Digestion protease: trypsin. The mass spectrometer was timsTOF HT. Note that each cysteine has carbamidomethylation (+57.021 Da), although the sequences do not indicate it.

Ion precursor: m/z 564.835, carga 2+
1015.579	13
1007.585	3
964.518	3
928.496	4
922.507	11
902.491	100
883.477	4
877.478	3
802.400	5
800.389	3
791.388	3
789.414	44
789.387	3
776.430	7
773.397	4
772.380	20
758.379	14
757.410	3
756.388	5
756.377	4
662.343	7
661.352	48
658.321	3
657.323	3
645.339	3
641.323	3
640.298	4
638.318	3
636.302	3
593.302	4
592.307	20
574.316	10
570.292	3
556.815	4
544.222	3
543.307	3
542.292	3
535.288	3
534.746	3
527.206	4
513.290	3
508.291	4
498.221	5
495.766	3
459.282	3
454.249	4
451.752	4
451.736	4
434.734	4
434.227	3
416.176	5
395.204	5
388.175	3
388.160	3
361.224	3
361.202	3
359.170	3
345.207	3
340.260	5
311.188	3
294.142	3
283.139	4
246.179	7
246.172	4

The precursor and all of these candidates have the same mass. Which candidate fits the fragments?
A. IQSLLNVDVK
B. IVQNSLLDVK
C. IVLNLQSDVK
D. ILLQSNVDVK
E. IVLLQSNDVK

Choice D, ILLQSNVDVK.

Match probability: 0.99
Peak assignments: 246.179 is y2 | 340.260 is b3 | 361.202 is y3 | 395.204 is y7++ | 416.176 is internal SNVD | 451.752 is y8++ | 508.291 is y9++ | 574.316 is y5 | 661.352 is y6 | 772.380 is y7-NH3 | 789.414 is y7 | 883.477 is b8 | 902.491 is y8 | 1015.579 is y9